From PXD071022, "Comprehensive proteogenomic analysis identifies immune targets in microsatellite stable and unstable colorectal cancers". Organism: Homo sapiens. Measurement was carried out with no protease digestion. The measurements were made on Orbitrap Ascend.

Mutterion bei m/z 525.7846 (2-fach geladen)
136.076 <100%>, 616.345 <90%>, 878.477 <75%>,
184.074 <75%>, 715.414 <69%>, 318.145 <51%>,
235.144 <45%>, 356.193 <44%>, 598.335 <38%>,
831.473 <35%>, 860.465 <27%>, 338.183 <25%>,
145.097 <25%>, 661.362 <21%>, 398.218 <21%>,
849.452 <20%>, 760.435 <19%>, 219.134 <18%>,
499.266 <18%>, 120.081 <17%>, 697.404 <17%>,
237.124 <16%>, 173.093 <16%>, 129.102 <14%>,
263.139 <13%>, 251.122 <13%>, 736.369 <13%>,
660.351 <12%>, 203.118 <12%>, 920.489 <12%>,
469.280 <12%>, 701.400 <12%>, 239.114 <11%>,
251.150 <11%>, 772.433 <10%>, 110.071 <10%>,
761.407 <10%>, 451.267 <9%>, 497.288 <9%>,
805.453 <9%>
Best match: ATYVFLHTV
Chance of being right: 0.99
Lower-ranked matches: none close
Mods: none | Chemical formula: C51H75N11O13 | Calculated monoisotopic mass: 1049.5546 Da | Intensity explained: 72% | Bond coverage: 6 of 8 | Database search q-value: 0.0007 | Source protein: ORM1-like protein 2 (ORMDL2, Q53FV1) | Location: 59-67 | Taxon: Homo sapiens | Neutral mass: 1049.555 Da | Residues whose order the peaks leave open: A1-T2, T8-V9
Labelled peaks: 219.134 -> y2 | 356.193 -> y3 | 469.280 -> y4 | 235.144 -> y4^2 | 616.345 -> y5 | 715.414 -> y6 | 878.477 -> y7 | 173.093 -> b2 | 338.183 -> y3-18 | 451.267 -> y4-18 | 598.335 -> y5-18 | 697.404 -> y6-18 | 860.465 -> y7-18 | 318.145 -> b3-18 | 145.097 -> a2 | 239.114 -> internal-HT | 251.150 -> internal-LH | 263.139 -> internal-YV | 398.218 -> internal-FLH | 497.288 -> internal-VFLH | 499.266 -> internal-FLHT | 110.071 -> H immonium | 120.081 -> F immonium | 136.076 -> Y immonium